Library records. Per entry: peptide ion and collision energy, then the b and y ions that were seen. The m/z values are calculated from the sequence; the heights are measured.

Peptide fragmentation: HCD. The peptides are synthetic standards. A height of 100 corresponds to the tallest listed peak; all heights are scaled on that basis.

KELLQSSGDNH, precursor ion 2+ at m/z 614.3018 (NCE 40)
pic 156.0768 / 100 <y1+>
pic 258.1448 / 6 <b2+>
pic 270.1197 / 15 <y2+>
pic 371.2289 / 8 <b3+>
pic 385.1466 / 2 <y3+>
pic 442.1681 / 7 <y4+>
pic 484.3130 / 4 <b4+>
pic 529.2001 / 8 <y5+>
pic 612.3715 / 2 <b5+>
pic 616.2321 / 14 <y6+>
pic 744.2907 / 4 <y7+>
pic 857.3748 / 5 <y8+>
pic 958.4840 / 3 <b9+>
pic 970.4589 / 6 <y9+>

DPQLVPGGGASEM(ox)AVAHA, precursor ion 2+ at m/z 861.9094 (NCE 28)
pic 213.0870 / 2 <b2+>
pic 227.1139 / 2 <y2+>
pic 298.1510 / 2 <y3+>
pic 341.1456 / 31 <b3+>
pic 397.2194 / 1 <y4+>
pic 454.2296 / 80 <b4+>
pic 468.2565 / 1 <y5+>
pic 553.2980 / 61 <b5+>
pic 585.7640 / 11 <y13++>
pic 615.2919 / 2 <y6+>
pic 635.2982 / 3 <y14++>
pic 650.3508 / 1 <b6+>
pic 707.3723 / 1 <b7+>
pic 744.3345 / 1 <y7+>
pic 764.3937 / 1 <b8+>
pic 804.3959 / 1 <y17++>
pic 831.3665 / 2 <y8+>
pic 892.4523 / 1 <b10+>
pic 902.4036 / 1 <y9+>
pic 959.4251 / 1 <y10+>
pic 1016.4466 / 2 <y11+>
pic 1073.4680 / 3 <y12+>
pic 1170.5208 / 100 <y13+>
pic 1269.5892 / 8 <y14+>
pic 1382.6732 / 2 <y15+>

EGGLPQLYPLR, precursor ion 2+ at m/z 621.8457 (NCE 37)
pic 175.1190 / 33 <y1+>
pic 187.0713 / 7 <b2+>
pic 244.0928 / 35 <b3+>
pic 385.2558 / 30 <y3+>
pic 443.7609 / 17 <y7++>
pic 548.3191 / 38 <y4+>
pic 661.4032 / 37 <y5+>
pic 789.4617 / 26 <y6+>
pic 886.5145 / 100 <y7+>

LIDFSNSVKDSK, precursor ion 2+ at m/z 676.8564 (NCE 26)
pic 147.1128 / 8 <y1+>
pic 227.1754 / 30 <b2+>
pic 234.1448 / 44 <y2+>
pic 342.2024 / 31 <b3+>
pic 349.1718 / 8 <y3+>
pic 477.2667 / 12 <y4+>
pic 489.2708 / 2 <b4+>
pic 506.2589 / 14 <y9++>
pic 563.7724 / 57 <y10++>
pic 576.3351 / 5 <y5+>
pic 620.3144 / 29 <y11++>
pic 663.3672 / 8 <y6+>
pic 777.4101 / 16 <y7+>
pic 864.4421 / 36 <y8+>
pic 1011.5106 / 29 <y9+>
pic 1119.5681 / 37 <b10+>
pic 1126.5375 / 100 <y10+>
pic 1206.6001 / 2 <b11+>
pic 1239.6216 / 3 <y11+>

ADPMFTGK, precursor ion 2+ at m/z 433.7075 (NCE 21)
pic 147.1128 / 1 <y1+>
pic 187.0713 / 15 <b2+>
pic 204.1343 / 1 <y2+>
pic 284.1241 / 1 <b3+>
pic 305.1819 / 1 <y3+>
pic 340.6754 / 100 <y6++>
pic 398.1889 / 3 <y7++>
pic 452.2504 / 5 <y4+>
pic 583.2908 / 3 <y5+>
pic 680.3436 / 30 <y6+>
pic 795.3705 / 1 <y7+>

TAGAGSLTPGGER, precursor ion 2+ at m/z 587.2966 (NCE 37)
pic 173.0921 / 42 <b2+>
pic 175.1190 / 15 <y1+>
pic 230.1135 / 58 <b3+>
pic 301.1506 / 6 <b4+>
pic 304.1616 / 1 <y2+>
pic 308.6561 / 1 <y6++>
pic 358.1721 / 4 <b5+>
pic 361.1830 / 2 <y3+>
pic 418.2045 / 6 <y4+>
pic 445.2041 / 1 <b6+>
pic 515.2573 / 100 <y5+>
pic 558.2882 / 1 <b7+>
pic 616.3049 / 52 <y6+>
pic 729.3890 / 35 <y7+>
pic 816.4210 / 28 <y8+>
pic 873.4424 / 82 <y9+>
pic 944.4796 / 18 <y10+>
pic 1001.5010 / 61 <y11+>
pic 1072.5382 / 2 <y12+>

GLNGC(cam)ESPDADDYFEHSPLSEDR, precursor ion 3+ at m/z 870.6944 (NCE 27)
pic 171.1128 / 15 <b2+>
pic 175.1190 / 8 <y1+>
pic 285.1557 / 10 <b3+>
pic 290.1459 / 6 <y2+>
pic 342.1772 / 11 <b4+>
pic 419.1885 / 1 <y3+>
pic 470.7278 / 4 <y8++>
pic 502.2079 / 2 <b5+>
pic 506.2205 / 3 <y4+>
pic 535.2491 / 2 <y9++>
pic 608.7833 / 3 <y10++>
pic 619.3046 / 1 <y5+>
pic 631.2504 / 3 <b6+>
pic 690.3149 / 6 <y11++>
pic 716.3574 / 21 <y6+>
pic 718.2825 / 4 <b7+>
pic 747.8284 / 7 <y12++>
pic 803.3893 / 17 <y7+>
pic 805.3419 / 6 <y13++>
pic 815.3352 / 1 <b8+>
pic 840.8605 / 15 <y14++>
pic 898.3739 / 8 <y15++>
pic 930.3622 / 1 <b9+>
pic 940.4483 / 11 <y8+>
pic 946.9003 / 100 <y16++>
pic 990.4163 / 71 <y17++>
pic 1054.9376 / 35 <y18++>
pic 1069.4908 / 6 <y9+>
pic 1134.9529 / 14 <y19++>
pic 1160.9686 / 1 <b21++>
pic 1163.4636 / 31 <y20++>
pic 1216.5593 / 5 <y10+>
pic 1220.4851 / 8 <y21++>
pic 1231.4531 / 1 <b12+>
pic 1379.6227 / 3 <y11+>
pic 1394.5165 / 1 <b13+>
pic 1494.6495 / 2 <y12+>
pic 1609.6765 / 1 <y13+>
pic 1892.7933 / 1 <y16+>

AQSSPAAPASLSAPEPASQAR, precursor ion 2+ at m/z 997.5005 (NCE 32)
pic 175.1190 / 5 <y1+>
pic 200.1030 / 24 <b2+>
pic 246.1561 / 3 <y2+>
pic 287.1350 / 6 <b3+>
pic 374.1670 / 4 <b4+>
pic 374.2146 / 3 <y3+>
pic 461.2467 / 6 <y4+>
pic 471.2198 / 2 <b5+>
pic 532.2838 / 1 <y5+>
pic 542.2569 / 5 <b6+>
pic 613.2940 / 11 <b7+>
pic 629.3365 / 32 <y6+>
pic 691.3572 / 7 <y14++>
pic 710.3468 / 1 <b8+>
pic 726.8757 / 2 <y15++>
pic 758.3792 / 2 <y7+>
pic 781.3839 / 1 <b9+>
pic 810.9207 / 6 <y17++>
pic 854.4366 / 1 <y18++>
pic 855.4319 / 46 <y8+>
pic 868.4159 / 1 <b10+>
pic 926.4690 / 14 <y9+>
pic 981.5000 / 1 <b11+>
pic 1013.5010 / 26 <y10+>
pic 1068.5320 / 1 <b12+>
pic 1126.5851 / 8 <y11+>
pic 1213.6172 / 11 <y12+>
pic 1284.6543 / 5 <y13+>
pic 1365.6644 / 2 <b15+>
pic 1381.7070 / 100 <y14+>
pic 1452.7441 / 10 <y15+>
pic 1523.7812 / 4 <y16+>
pic 1620.8340 / 13 <y17+>
pic 1707.8661 / 1 <y18+>
pic 1794.8981 / 2 <y19+>

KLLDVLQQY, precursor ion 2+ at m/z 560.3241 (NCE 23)
pic 182.0812 / 49 <y1+>
pic 242.1863 / 5 <b2+>
pic 310.1397 / 55 <y2+>
pic 341.7285 / 8 <b6++>
pic 355.2704 / 21 <b3+>
pic 405.7578 / 27 <b7++>
pic 438.1983 / 18 <y3+>
pic 469.7871 / 34 <b8++>
pic 470.2973 / 24 <b4+>
pic 551.2824 / 20 <y4+>
pic 569.3657 / 63 <b5+>
pic 650.3508 / 5 <y5+>
pic 682.4498 / 75 <b6+>
pic 765.3777 / 5 <y6+>
pic 810.5084 / 100 <b7+>
pic 878.4618 / 4 <y7+>
pic 938.5670 / 66 <b8+>

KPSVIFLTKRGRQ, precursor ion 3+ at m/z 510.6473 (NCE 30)
pic 147.0764 / 16 <y1+>
pic 157.0972 / 5 <b3++>
pic 226.1550 / 4 <b2+>
pic 503.3012 / 5 <y8++>
pic 559.8433 / 6 <y9++>
pic 609.3775 / 6 <y10++>
pic 644.3951 / 3 <y5+>
pic 652.8935 / 26 <y11++>
pic 692.4328 / 4 <b12++>
pic 701.4199 / 100 <y12++>

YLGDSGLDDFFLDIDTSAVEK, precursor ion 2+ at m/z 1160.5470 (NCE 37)
pic 147.1128 / 64 <y1+>
pic 276.1554 / 84 <y2+>
pic 277.1547 / 77 <b2+>
pic 334.1761 / 22 <b3+>
pic 375.2238 / 52 <y3+>
pic 446.2609 / 74 <y4+>
pic 449.2031 / 37 <b4+>
pic 533.2930 / 84 <y5+>
pic 593.2566 / 17 <b6+>
pic 634.3406 / 100 <y6+>
pic 749.3676 / 89 <y7+>
pic 750.3668 / 15 <y13++>
pic 862.4517 / 71 <y8+>
pic 977.4786 / 64 <y9+>
pic 1090.5626 / 50 <y10+>
pic 1237.6311 / 27 <y11+>
pic 1499.7264 / 11 <y13+>
pic 1614.7534 / 11 <y14+>

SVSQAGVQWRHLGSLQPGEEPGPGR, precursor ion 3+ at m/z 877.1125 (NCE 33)
pic 175.1190 / 13 <y1+>
pic 187.1077 / 31 <b2+>
pic 274.1397 / 4 <b3+>
pic 329.1932 / 4 <y3+>
pic 448.2170 / 10 <y9++>
pic 473.2354 / 6 <b5+>
pic 483.2674 / 67 <y5+>
pic 512.2463 / 6 <y10++>
pic 612.3044 / 24 <y12++>
pic 612.3100 / 24 <y6+>
pic 618.8152 / 7 <b11++>
pic 675.3573 / 5 <b12++>
pic 703.8680 / 4 <b13++>
pic 747.3840 / 8 <b14++>
pic 798.3741 / 13 <y8+>
pic 843.9371 / 7 <y16++>
pic 867.9553 / 9 <b16++>
pic 895.4268 / 100 <y9+>
pic 936.9768 / 10 <y17++>
pic 1001.0061 / 22 <y18++>
pic 1023.4854 / 13 <y10+>
pic 1050.5403 / 8 <y19++>
pic 1079.0510 / 44 <y20++>
pic 1114.5696 / 29 <y21++>
pic 1136.5695 / 6 <y11+>
pic 1178.5989 / 5 <y22++>
pic 1222.1149 / 28 <y23++>
pic 1223.6014 / 13 <y12+>
pic 1236.6232 / 5 <b11+>
pic 1280.6229 / 16 <y13+>
pic 1393.7070 / 5 <y14+>

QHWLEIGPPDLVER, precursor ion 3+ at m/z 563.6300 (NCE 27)
pic 175.1190 / 4 <y1+>
pic 266.1248 / 6 <b2+>
pic 304.1616 / 2 <y2+>
pic 347.6690 / 2 <b5++>
pic 364.7005 / 7 <y6++>
pic 403.2299 / 5 <y3+>
pic 413.2269 / 100 <y7++>
pic 432.7218 / 5 <b7++>
pic 441.7376 / 11 <y8++>
pic 452.2041 / 6 <b3+>
pic 481.2481 / 2 <b8++>
pic 498.2797 / 1 <y9++>
pic 516.3140 / 10 <y4+>
pic 565.2881 / 6 <b4+>
pic 631.3409 / 9 <y5+>
pic 694.3307 / 26 <b5+>
pic 728.3937 / 98 <y6+>
pic 807.4148 / 9 <b6+>
pic 825.4465 / 28 <y7+>
pic 864.4363 / 30 <b7+>
pic 882.4680 / 22 <y8+>
pic 995.5520 / 2 <y9+>

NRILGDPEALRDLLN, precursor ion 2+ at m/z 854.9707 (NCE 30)
pic 133.0608 / 2 <y1+>
pic 246.1448 / 1 <y2+>
pic 271.1513 / 4 <b2+>
pic 483.7538 / 1 <b9++>
pic 618.3464 / 2 <b11++>
pic 669.3679 / 100 <b6+>
pic 675.8599 / 11 <b12++>
pic 732.4019 / 4 <b13++>
pic 788.9439 / 11 <b14++>
pic 797.9492 / 7 <y14++>
pic 814.4781 / 4 <y7+>
pic 895.4632 / 4 <b8+>
pic 966.5003 / 1 <b9+>
pic 1040.5735 / 58 <y9+>
pic 1212.6219 / 2 <y11+>
pic 1325.7059 / 2 <y12+>